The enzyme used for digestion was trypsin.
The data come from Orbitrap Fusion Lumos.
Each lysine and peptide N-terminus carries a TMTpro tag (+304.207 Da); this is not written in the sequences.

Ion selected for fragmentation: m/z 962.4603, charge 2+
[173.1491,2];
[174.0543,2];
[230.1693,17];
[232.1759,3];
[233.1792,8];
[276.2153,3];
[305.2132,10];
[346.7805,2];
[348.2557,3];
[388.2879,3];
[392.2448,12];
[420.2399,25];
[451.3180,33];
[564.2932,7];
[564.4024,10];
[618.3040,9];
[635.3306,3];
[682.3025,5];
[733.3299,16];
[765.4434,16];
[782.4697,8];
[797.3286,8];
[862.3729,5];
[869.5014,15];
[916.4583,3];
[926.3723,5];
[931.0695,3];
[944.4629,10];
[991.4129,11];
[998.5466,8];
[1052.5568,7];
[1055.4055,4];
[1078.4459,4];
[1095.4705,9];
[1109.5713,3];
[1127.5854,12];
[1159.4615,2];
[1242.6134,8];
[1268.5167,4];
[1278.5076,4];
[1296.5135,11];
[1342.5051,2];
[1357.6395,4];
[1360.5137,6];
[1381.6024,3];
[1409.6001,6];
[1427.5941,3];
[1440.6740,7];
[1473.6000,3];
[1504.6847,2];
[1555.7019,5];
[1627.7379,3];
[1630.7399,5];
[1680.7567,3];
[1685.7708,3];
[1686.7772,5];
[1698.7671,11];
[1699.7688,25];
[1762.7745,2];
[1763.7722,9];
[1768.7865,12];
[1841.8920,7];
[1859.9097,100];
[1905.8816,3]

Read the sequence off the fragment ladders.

The neutral mass calculated from the precursor m/z 962.4603 and charge 2+ is 1922.906 Da.

From a start of water plus a proton (19.018), the y ions read from the C-terminal end:
y1 451.3180: +432.3002 = K(+304.21)
y2 564.4024: +113.0844 = L/I
y 782.4697: +218.0673 = possibly A + M(+15.99), or M + S (order not shown)
y 869.5014: +87.0317 = S
y 998.5466: +129.0452 = E
y 1127.5854: +129.0388 = E
y 1242.6134: +115.0280 = D
y 1357.6395: +115.0261 = D
y 1504.6847: +147.0452 = M(+15.99)
Delta mass, final y ion to intact peptide (MH+): 419.23 = D with the terminal +304.21

b series from the N-terminal end, starting value H+ (1.007):
b1 420.2399: +419.2326 = D with the terminal +304.21
b3 682.3025: +262.0626 = possibly D + M(+15.99), or M + M (order not shown)
b4 797.3286: +115.0261 = D
b5 926.3723: +129.0437 = E
b6 1055.4055: +129.0332 = E
b 1360.5137: +305.1082 = residues left unassigned
b 1473.6000: +113.0863 = L/I
Delta (MH+ - H2O - last b): 432.30 = K(+304.21)

What the steps support is DM[Oxidation]DDEES<gap 218.0673>LK; they leave the rest open. Each L may be isoleucine.

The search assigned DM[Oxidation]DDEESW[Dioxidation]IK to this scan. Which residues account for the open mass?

218.0673 Da is W[Dioxidation], whose residues add up to 218.069.
The peptide's calculated mass is 1922.906 Da.

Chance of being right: 0.90
Matched peaks:
whole tag 305.2132
a1 392.2448
b1 420.2399
y1 451.3180
y6^2+ 564.2932
y2 564.4024
b3-CH4SO 618.3040
b3 682.3025
b4-CH4SO 733.3299
y3-NH3 765.4434
y3 782.4697
b4 797.3286
b5-CH4SO 862.3729
y4 869.5014
b5 926.3723
b6-CH4SO 991.4129
y5 998.5466
b6 1055.4055
b7-CH4SO 1078.4459
y6-H2O 1109.5713
y6 1127.5854
y7 1242.6134
b8-CH4SO 1296.5135
b8-H2O 1342.5051
y8 1357.6395
b8 1360.5137
b9-CH4SO 1409.6001
y9-CH4SO 1440.6740
b9 1473.6000
y9 1504.6847